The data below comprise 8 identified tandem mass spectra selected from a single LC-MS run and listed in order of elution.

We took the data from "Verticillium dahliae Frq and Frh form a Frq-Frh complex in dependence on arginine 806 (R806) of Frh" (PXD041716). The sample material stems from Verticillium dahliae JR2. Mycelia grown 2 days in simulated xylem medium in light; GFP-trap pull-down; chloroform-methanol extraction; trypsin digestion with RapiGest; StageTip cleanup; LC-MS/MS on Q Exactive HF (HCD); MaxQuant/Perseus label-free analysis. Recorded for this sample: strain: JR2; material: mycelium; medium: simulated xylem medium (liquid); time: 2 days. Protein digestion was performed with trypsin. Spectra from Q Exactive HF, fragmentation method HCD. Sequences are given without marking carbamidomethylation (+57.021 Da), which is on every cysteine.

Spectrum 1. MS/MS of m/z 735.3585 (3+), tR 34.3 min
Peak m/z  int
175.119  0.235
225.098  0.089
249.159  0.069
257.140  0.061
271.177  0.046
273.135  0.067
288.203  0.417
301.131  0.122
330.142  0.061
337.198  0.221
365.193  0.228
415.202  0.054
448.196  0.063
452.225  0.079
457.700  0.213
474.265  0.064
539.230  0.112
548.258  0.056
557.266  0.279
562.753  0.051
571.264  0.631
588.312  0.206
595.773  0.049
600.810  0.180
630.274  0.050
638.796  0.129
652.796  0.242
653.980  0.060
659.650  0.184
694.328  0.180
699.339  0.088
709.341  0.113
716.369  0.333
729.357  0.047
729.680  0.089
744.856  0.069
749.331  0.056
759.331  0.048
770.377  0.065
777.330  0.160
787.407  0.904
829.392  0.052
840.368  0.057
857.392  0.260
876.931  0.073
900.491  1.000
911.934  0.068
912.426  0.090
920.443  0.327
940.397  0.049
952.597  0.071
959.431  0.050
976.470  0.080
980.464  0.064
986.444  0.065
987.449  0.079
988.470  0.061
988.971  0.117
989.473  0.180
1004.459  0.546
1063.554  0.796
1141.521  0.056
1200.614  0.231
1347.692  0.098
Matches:
1. AGVHSNQYFHYLAQNGEIR, probability 0.99
Protein match: Gfo/Idh/MocA-like oxidoreductase N-terminal domain-containing protein (BJF96_g6071, A0A2J8C1F0)
Order taken from the database: A1-V3, N6-Q7, G16-E17
Peak identities:
y1 175.119
internal-HS 225.098
y2-NH3 271.177
internal-HY-CO 273.135
y2 288.203
internal-HY 301.131
internal-SNQ 330.142
a4 337.198
b4 365.193
internal-YFH 448.196
b5 452.225
y4 474.265
b6-H2O 548.258
b10-NH3²⁺ 562.753
b10²⁺ 571.264
y5 588.312
y10²⁺ 600.810
b11²⁺ 652.796
y16³⁺ 659.650
b7 694.328
y6-NH3 699.339
b12²⁺ 709.341
y6 716.369
prec-H2O³⁺ 729.357
prec-NH3³⁺ 729.680
b13²⁺ 744.856
y7-NH3 770.377
y7 787.407
a8 829.392
b8-NH3 840.368
b8 857.392
y14²⁺ 876.931
y8 900.491
y15-NH3²⁺ 911.934
y15²⁺ 920.443
a9 976.470
y16-NH3²⁺ 980.464
b9-H2O 986.444
b9-H2O isotope 987.449
y16²⁺ 988.971
y16²⁺ isotope 989.473
b9 1004.459
y9 1063.554
b10 1141.521
y10 1200.614
y11 1347.692

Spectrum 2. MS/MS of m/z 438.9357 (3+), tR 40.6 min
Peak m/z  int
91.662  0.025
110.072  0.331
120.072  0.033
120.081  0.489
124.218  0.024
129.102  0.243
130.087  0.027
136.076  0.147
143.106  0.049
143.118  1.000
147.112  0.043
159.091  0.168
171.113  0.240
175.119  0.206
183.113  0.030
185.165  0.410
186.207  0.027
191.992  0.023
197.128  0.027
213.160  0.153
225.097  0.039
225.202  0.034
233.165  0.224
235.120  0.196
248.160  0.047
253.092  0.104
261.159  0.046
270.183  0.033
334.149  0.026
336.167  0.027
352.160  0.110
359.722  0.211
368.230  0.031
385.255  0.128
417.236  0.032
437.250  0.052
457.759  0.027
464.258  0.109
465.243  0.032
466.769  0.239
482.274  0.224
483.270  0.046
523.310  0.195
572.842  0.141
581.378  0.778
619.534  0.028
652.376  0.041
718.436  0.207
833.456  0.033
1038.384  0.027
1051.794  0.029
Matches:
1. GIVIVDHPVPLR, probability 0.99
Protein match: DHHA2 domain-containing protein (BJF96_g2583, A0A2J8F7H4)
Order taken from the database: G1-I2, P8-V9, P10-L11
Peak identities:
imm H 110.072
a2 143.118
b2 171.113
y1 175.119
internal-IV-CO 185.165
internal-PV 197.128
internal-IV 213.160
internal-DH-CO 225.097
internal-HP 235.120
internal-DH 253.092
b3 270.183
internal-VDH 352.160
y6²⁺ 359.722
y3-NH3 368.230
y3 385.255
y7²⁺ 417.236
y8-H2O²⁺ 457.759
internal-IVDH 465.243
y8²⁺ 466.769
y9²⁺ 523.310
y10²⁺ 572.842
y5 581.378
y6 718.436
y7 833.456

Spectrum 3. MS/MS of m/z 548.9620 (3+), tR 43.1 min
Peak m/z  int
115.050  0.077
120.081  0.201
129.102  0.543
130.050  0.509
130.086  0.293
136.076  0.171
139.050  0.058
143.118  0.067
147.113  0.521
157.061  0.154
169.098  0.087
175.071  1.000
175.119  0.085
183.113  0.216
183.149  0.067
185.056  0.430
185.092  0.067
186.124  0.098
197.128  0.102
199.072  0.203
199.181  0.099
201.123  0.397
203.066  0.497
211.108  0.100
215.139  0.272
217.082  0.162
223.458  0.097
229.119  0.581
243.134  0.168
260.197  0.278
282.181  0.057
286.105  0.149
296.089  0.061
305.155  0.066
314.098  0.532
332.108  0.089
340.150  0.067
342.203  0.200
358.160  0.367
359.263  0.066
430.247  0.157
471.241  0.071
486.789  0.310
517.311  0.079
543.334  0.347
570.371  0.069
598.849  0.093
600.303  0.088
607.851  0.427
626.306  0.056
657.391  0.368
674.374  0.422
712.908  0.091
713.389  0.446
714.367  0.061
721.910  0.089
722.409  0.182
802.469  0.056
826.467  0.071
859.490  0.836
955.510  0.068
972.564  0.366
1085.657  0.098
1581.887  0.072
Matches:
1. DSEVEIIGKGEEVIK, probability 0.99
Protein match: Elongation factor Tu (BJF96_g1463, A0A2J8D5X0)
Order taken from the database: D1-S2, G10-E12
Peak identities:
y1-H2O 129.102
y1-NH3 130.086
y1 147.113
a2 175.071
b2-H2O 185.056
internal-GK 186.124
internal-SE-H2O 199.072
internal-EV-CO 201.123
b2 203.066
internal-EV-H2O 211.108
internal-EI-CO 215.139
internal-SE 217.082
internal-EV 229.119
internal-EI 243.134
y2 260.197
b3-H2O 314.098
b3 332.108
internal-EVE-H2O 340.150
internal-VEI 342.203
internal-EVE 358.160
y3 359.263
y8²⁺ 430.247
internal-EVEI 471.241
y9²⁺ 486.789
y10²⁺ 543.334
y11-H2O²⁺ 598.849
y11²⁺ 607.851
y12²⁺ 657.391
y6 674.374
y13-H2O²⁺ 712.908
y13-NH3²⁺ 713.389
y13²⁺ 721.910
y7 802.469
y8 859.490
y9 972.564
y10 1085.657

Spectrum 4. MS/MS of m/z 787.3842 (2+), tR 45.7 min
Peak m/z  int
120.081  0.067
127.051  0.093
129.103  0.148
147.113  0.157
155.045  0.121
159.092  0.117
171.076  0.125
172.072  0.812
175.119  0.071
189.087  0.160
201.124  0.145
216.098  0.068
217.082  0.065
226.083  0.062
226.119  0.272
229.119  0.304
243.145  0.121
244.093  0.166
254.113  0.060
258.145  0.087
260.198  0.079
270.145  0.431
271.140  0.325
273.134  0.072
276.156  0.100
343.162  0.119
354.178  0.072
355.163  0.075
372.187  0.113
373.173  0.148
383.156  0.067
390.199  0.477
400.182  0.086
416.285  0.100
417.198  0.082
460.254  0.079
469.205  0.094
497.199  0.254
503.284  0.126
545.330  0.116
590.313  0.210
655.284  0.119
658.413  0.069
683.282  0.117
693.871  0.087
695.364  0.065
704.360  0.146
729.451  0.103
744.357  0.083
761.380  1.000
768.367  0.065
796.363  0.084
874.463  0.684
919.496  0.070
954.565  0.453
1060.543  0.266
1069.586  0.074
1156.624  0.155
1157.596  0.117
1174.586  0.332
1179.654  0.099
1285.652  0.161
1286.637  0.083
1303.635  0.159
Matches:
1. GNVENWLGNSINEK, probability 0.99
Order taken from the database: G1-N2
Peak identities:
y1-H2O 129.103
y1 147.113
b2-NH3 155.045
imm W 159.092
b2 172.072
internal-SI 201.124
internal-EN-CO 216.098
internal-EN-H2O 226.083
internal-VE 229.119
a3 243.145
internal-EN 244.093
b3-NH3 254.113
y2-H2O 258.145
b3 271.140
y2 276.156
internal-NVE 343.162
y3-H2O 372.187
y3-NH3 373.173
b4-NH3 383.156
y3 390.199
b4 400.182
b5-NH3 497.199
y4 503.284
y5 590.313
b6-NH3 683.282
y6 704.360
y7-NH3 744.357
y7 761.380
b7-NH3 796.363
y8 874.463
y9 1060.543
y10 1174.586
y11 1303.635

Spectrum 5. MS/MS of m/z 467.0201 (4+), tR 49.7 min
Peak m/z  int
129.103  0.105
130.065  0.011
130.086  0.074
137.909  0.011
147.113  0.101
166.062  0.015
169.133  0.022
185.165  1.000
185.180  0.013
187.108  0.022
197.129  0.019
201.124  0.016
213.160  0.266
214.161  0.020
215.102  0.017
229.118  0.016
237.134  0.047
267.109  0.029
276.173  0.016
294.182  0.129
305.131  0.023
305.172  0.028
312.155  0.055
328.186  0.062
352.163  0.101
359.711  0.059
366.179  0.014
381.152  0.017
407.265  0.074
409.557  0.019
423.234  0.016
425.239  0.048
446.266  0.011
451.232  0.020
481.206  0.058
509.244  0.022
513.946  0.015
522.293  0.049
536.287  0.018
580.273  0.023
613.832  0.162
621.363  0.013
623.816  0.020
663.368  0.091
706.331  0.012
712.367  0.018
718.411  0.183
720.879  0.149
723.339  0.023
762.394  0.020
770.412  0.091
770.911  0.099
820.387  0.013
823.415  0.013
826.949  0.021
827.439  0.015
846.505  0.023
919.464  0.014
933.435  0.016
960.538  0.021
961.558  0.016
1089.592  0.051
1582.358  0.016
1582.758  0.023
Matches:
1. LVLVDVHENKPVDLFK, probability 0.99
Order taken from the database: L1-V2
Peak identities:
y1-H2O 129.103
y1-NH3 130.086
y1 147.113
internal-PV-CO 169.133
a2 185.165
internal-VD-CO 187.108
internal-PV 197.129
internal-DL-CO 201.124
b2 213.160
b2 isotope 214.161
internal-VD 215.102
internal-DL 229.118
internal-VH 237.134
internal-HE 267.109
y2-H2O 276.173
y2 294.182
internal-PVD 312.155
internal-LVD 328.186
internal-DVH 352.163
y6²⁺ 359.711
internal-VHE 366.179
internal-HEN 381.152
y3 407.265
y10³⁺ 409.557
internal-PVDL 425.239
internal-VDVH 451.232
internal-DVHE 481.206
internal-HENK 509.244
y13³⁺ 513.946
y4 522.293
y9-H2O²⁺ 536.287
y10²⁺ 613.832
y5 621.363
y11²⁺ 663.368
y12-NH3²⁺ 712.367
y6 718.411
y12²⁺ 720.879
y13²⁺ 770.412
y13²⁺ isotope 770.911
y14²⁺ 826.949
y7 846.505
y8 960.538
y9 1089.592

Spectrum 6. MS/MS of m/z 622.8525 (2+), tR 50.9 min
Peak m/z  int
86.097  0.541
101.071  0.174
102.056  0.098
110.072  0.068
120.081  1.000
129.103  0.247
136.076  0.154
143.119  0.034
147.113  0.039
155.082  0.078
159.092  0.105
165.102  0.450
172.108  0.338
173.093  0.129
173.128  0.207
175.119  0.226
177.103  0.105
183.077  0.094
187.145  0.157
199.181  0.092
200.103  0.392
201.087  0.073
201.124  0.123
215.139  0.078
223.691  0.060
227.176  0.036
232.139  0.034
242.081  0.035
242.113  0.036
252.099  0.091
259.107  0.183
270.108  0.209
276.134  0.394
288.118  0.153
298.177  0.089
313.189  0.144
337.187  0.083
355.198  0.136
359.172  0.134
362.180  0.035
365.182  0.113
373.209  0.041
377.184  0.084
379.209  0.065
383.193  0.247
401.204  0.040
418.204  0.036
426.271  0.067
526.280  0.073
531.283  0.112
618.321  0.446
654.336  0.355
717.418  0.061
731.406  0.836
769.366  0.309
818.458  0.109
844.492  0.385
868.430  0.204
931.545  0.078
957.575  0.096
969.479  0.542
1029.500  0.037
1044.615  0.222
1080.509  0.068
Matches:
1. EASLILSLNER, probability 0.90
Protein match: Mitochondrial import inner membrane translocase subunit TIM14 (BJF96_g9192, A0A2J8DHZ0)
Order taken from the database: E1-A2, S7-L8, N9-E10
Peak identities:
imm L/I 86.097
a1 102.056
a2 173.093
y1 175.119
b2-H2O 183.077
b2 201.087
b3-H2O 270.108
b3 288.118
a4 373.209
b4-H2O 383.193
b4 401.204
y3 418.204
y5 618.321
y6 731.406
y7 844.492
y8 957.575
y9 1044.615

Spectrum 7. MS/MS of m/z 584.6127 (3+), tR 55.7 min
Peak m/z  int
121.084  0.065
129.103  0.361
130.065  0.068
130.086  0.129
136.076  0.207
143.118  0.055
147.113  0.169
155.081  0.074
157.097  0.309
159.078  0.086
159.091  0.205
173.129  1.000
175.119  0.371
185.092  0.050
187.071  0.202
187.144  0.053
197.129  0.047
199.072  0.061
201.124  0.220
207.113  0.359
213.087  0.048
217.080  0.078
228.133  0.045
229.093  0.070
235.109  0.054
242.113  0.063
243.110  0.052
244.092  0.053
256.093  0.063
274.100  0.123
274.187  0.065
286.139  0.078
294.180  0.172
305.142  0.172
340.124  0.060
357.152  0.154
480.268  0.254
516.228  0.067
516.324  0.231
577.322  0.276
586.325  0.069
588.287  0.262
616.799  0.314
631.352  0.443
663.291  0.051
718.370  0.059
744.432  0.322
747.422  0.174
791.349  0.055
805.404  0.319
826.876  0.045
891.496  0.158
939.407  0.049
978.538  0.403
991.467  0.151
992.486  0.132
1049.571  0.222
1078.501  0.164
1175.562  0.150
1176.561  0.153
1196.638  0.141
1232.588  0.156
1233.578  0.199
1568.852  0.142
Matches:
1. VGESFGPSWSTHWFK, probability 0.99
Order taken from the database: S4-F5, T11-H12
Peak identities:
a2 129.103
y1-NH3 130.086
y1 147.113
b2 157.097
imm W 159.091
internal-GPS 242.113
b3 286.139
y2 294.180
y3 480.268
y9²⁺ 588.287
y10²⁺ 616.799
y5 718.370
y6 805.404
y14²⁺ 826.876
y7 991.467
y8 1078.501
y9 1175.562
y9 isotope 1176.561
y10 1232.588

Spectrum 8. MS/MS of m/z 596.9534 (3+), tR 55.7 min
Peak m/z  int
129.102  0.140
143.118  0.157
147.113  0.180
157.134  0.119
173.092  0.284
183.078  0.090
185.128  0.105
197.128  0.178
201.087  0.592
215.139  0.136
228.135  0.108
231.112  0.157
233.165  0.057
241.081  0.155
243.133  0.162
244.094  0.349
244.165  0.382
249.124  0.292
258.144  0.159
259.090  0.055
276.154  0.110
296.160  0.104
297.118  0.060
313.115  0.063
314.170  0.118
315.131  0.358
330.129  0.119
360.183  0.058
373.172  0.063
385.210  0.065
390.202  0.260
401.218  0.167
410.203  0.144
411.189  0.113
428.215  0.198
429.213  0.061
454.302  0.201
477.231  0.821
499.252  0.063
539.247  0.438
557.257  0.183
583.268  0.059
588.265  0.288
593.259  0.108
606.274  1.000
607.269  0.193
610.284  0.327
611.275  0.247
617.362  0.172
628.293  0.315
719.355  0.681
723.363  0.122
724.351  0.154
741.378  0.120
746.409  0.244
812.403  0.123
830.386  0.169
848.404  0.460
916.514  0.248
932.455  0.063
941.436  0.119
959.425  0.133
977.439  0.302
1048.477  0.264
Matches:
1. EALNEALAEELESNEK, probability 0.99
Protein match: Pyruvate dehydrogenase E1 component subunit beta (BJF96_g3642, A0A2J8DTF1)
Order taken from the database: E1-A2
Peak identities:
y1-H2O 129.102
y1 147.113
internal-AL-CO 157.134
a2 173.092
b2-H2O 183.078
internal-AL 185.128
b2 201.087
internal-EL-CO 215.139
internal-LN 228.135
internal-EE-H2O 241.081
internal-EL 243.133
internal-NE 244.094
y2-H2O 258.144
internal-EE 259.090
y2 276.154
b3-H2O 296.160
internal-NEA-H2O 297.118
b3 314.170
internal-NEA 315.131
internal-AEE 330.129
y6²⁺ 360.183
y3-NH3 373.172
internal-EALA 385.210
y3 390.202
b4-H2O 410.203
b4-NH3 411.189
b4 428.215
y4 477.231
b5-H2O 539.247
b5 557.257
y5-H2O 588.265
y5 606.274
b6-H2O 610.284
b6-NH3 611.275
b6 628.293
y6 719.355
b7-H2O 723.363
b7-NH3 724.351
b7 741.378
b8 812.403
y7-H2O 830.386
y7 848.404
y8-H2O 959.425
y8 977.439
y9 1048.477